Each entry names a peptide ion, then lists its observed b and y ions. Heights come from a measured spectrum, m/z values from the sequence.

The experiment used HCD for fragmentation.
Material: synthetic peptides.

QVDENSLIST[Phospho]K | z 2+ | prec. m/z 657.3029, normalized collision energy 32
  147.113;60.99 (y1)
  228.134;42.99 (b2)
  328.127;18.01 (y2)
  343.161;8.00 (b3)
  415.159;68.02 (y3)
  528.243;71.00 (y4)
  641.327;42.99 (y5)
  728.359;56.98 (y6)
  842.402;52.00 (y7)
  1086.471;100.00 (y9)
  1185.540;11.00 (y10)

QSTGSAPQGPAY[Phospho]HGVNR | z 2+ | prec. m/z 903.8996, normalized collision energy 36
  175.119;15.00 (y1)
  216.098;11.00 (b2)
  289.162;13.00 (y2)
  317.146;3.00 (b3)
  388.230;6.00 (y3)
  445.252;33.01 (y4)
  525.729;16.00 (y9++)
  532.236;3.00 (b6)
  582.311;36.01 (y5)
  629.289;6.00 (b7)
  638.285;75.98 (y11++)
  673.804;10.00 (y12++)
  745.830;3.00 (y14++)
  796.354;2.00 (y15++)
  825.340;12.00 (y6)
  896.377;6.00 (y7)
  993.430;56.98 (y8)
  1050.452;100.00 (y9)
  1275.563;95.02 (y11)
  1346.600;8.00 (y12)
  1490.654;3.00 (y14)

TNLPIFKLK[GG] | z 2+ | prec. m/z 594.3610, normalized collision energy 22
  216.098;48.00 (b2)
  261.156;4.00 (y1)
  329.182;37.99 (b3)
  374.240;3.00 (y2)
  426.235;2.00 (b4)
  430.274;18.99 (y6++)
  486.816;17.00 (y7++)
  502.335;5.00 (y3)
  539.319;2.00 (b5)
  649.403;7.00 (y4)
  686.387;2.00 (b6)
  762.487;4.00 (y5)
  859.540;100.00 (y6)
  927.566;3.00 (b8)
  972.624;7.00 (y7)

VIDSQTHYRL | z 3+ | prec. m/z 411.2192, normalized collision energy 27
  132.102;14.00 (y1)
  213.160;6.00 (b2)
  288.203;8.00 (y2)
  294.666;4.00 (y4++)
  409.219;3.00 (y6++)
  451.266;15.00 (y3)
  452.735;27.00 (y7++)
  510.249;100.00 (y8++)
  566.791;39.99 (y9++)
  588.325;18.99 (y4)
  689.373;24.00 (y5)
  817.432;5.00 (y6)
  904.464;8.00 (y7)
  1019.490;7.00 (y8)

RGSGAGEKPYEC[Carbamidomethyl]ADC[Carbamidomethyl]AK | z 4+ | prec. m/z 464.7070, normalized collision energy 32
  147.113;13.00 (y1)
  214.130;1.00 (b2)
  218.150;18.01 (y2)
  282.626;2.00 (y5++)
  301.162;6.00 (b3)
  358.183;100.00 (b4)
  362.641;8.00 (y6++)
  372.193;2.00 (b8++)
  378.181;38.99 (y3)
  420.720;14.00 (b9++)
  429.220;36.01 (b5)
  486.242;16.00 (b6)
  493.208;60.01 (y4)
  502.251;42.99 (b10++)
  557.221;4.00 (y9++)
  564.245;70.02 (y5)
  566.773;23.00 (b11++)
  615.284;45.00 (b7)
  621.268;7.00 (y10++)
  646.788;6.00 (b12++)
  714.300;5.00 (y12++)
  724.275;37.99 (y6)
  739.820;1.00 (b14++)
  743.379;25.00 (b8)
  853.318;4.00 (y7)
  1016.381;3.00 (y8)
  1113.434;15.00 (y9)

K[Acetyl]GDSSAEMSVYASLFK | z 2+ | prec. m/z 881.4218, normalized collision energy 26
  147.113;14.00 (y1)
  228.134;39.99 (b2)
  294.181;36.01 (y2)
  343.161;83.01 (b3)
  407.265;16.00 (y3)
  430.193;52.98 (b4)
  494.297;39.99 (y4)
  517.225;16.00 (b5)
  565.334;36.01 (y5)
  588.262;18.99 (b6)
  599.258;3.00 (b11++)
  717.305;33.01 (b7)
  728.398;73.00 (y6)
  827.466;30.00 (y7)
  848.345;17.00 (b8)
  914.498;93.99 (y8)
  935.378;11.00 (b9)
  1034.446;5.00 (b10)
  1045.539;89.99 (y9)
  1174.581;100.00 (y10)
  1197.509;10.00 (b11)
  1245.618;99.02 (y11)
  1268.546;5.00 (b12)
  1332.650;71.00 (y12)
  1419.682;43.99 (y13)
  1534.709;34.01 (y14)
  1591.731;30.00 (y15)

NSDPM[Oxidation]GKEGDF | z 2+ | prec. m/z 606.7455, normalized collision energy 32
  166.086;23.00 (y1)
  202.082;58.01 (b2)
  281.113;5.00 (y2)
  317.109;20.00 (b3)
  448.695;100.00 (y8++)
  595.272;7.00 (y5)
  652.294;43.99 (y6)
  799.329;20.00 (y7)
  896.382;89.01 (y8)
  1011.409;9.00 (y9)

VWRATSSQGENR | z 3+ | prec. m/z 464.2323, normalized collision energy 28
  175.119;3.00 (y1)
  238.117;2.00 (y4++)
  286.155;5.00 (b2)
  289.162;17.00 (y2)
  302.146;3.00 (y5++)
  307.674;3.00 (b5++)
  345.662;2.00 (y6++)
  351.190;3.00 (b6++)
  394.706;3.00 (b7++)
  418.204;9.00 (y3)
  442.256;4.00 (b3)
  458.735;3.00 (b8++)
  475.226;100.00 (y4)
  513.293;3.00 (b4)
  553.271;25.00 (y10++)
  603.284;25.00 (y5)
  614.341;11.00 (b5)
  646.311;58.01 (y11++)
  690.317;10.00 (y6)
  701.373;18.99 (b6)
  777.349;5.00 (y7)
  788.405;18.99 (b7)
  916.464;3.00 (b8)

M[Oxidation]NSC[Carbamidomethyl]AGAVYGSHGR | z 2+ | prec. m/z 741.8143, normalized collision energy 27
  175.119;6.00 (y1)
  232.140;21.00 (y2)
  262.086;49.00 (b2)
  349.118;33.01 (b3)
  369.199;21.00 (y3)
  456.231;11.00 (y4)
  509.148;14.00 (b4)
  513.253;60.99 (y5)
  567.759;5.00 (y11++)
  580.185;8.00 (b5)
  611.275;29.00 (y12++)
  637.207;4.00 (b6)
  668.297;11.00 (y13++)
  676.316;93.02 (y6)
  708.244;5.00 (b7)
  775.385;50.98 (y7)
  807.312;5.00 (b8)
  846.422;16.00 (y8)
  903.443;100.00 (y9)
  970.376;4.00 (b9)
  974.480;64.01 (y10)
  1134.511;41.99 (y11)
  1221.543;56.98 (y12)
  1251.488;11.00 (b12)

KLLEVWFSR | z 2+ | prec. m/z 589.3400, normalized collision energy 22
  175.119;7.04 (y1)
  242.186;39.44 (b2)
  262.151;8.45 (y2)
  355.270;23.95 (b3)
  409.219;15.49 (y3)
  468.751;2.82 (y7++)
  484.313;19.72 (b4)
  525.293;4.23 (y8++)
  583.381;26.75 (b5)
  595.299;52.13 (y4)
  694.367;39.44 (y5)
  769.461;5.64 (b6)
  823.410;45.08 (y6)
  916.529;4.23 (b7)
  936.494;100.00 (y7)
  1003.561;4.23 (b8)
  1049.578;77.44 (y8)

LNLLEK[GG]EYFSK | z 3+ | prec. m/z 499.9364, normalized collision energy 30
  147.113;22.00 (y1)
  228.134;100.00 (b2)
  234.145;50.00 (y2)
  272.642;2.00 (y4++)
  341.218;38.99 (b3)
  381.213;38.99 (y3)
  454.302;4.00 (b4)
  458.232;20.00 (y6++)
  522.753;16.00 (y7++)
  544.277;50.98 (y4)
  579.295;43.99 (y8++)
  583.345;2.00 (b5)
  635.838;36.01 (y9++)
  673.319;46.00 (y5)
  676.348;3.00 (b10++)
  692.859;18.99 (y10++)
  915.457;31.01 (y6)
  1044.500;45.00 (y7)
  1157.584;24.00 (y8)

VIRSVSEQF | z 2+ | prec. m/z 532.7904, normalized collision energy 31
  166.086;50.00 (y1)
  213.160;4.00 (b2)
  294.145;8.00 (y2)
  321.700;2.00 (b6++)
  369.261;10.00 (b3)
  386.222;7.00 (b7++)
  456.293;8.00 (b4)
  555.361;37.99 (b5)
  642.393;40.99 (b6)
  771.436;100.00 (b7)
  852.421;11.00 (y7)
  899.495;43.99 (b8)
  965.505;2.00 (y8)

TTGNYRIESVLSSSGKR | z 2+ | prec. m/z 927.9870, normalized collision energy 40
  175.119;100.00 (y1)
  203.103;20.00 (b2)
  303.214;5.00 (y2)
  360.235;7.00 (y3)
  374.167;13.00 (b4)
  447.267;9.00 (y4)
  534.299;11.00 (y5)
  537.230;6.00 (b5)
  621.331;18.99 (y6)
  659.875;4.00 (y12++)
  693.331;18.99 (b6)
  734.416;22.00 (y7)
  741.407;7.00 (y13++)
  806.416;3.00 (b7)
  826.939;3.00 (y15++)
  833.484;11.00 (y8)
  877.463;6.00 (y16++)
  920.516;37.99 (y9)
  1022.490;12.00 (b9)
  1049.559;49.00 (y10)
  1121.559;15.00 (b10)
  1162.643;45.00 (y11)
  1234.643;6.00 (b11)
  1552.760;3.00 (b15)
  1680.855;7.00 (b16)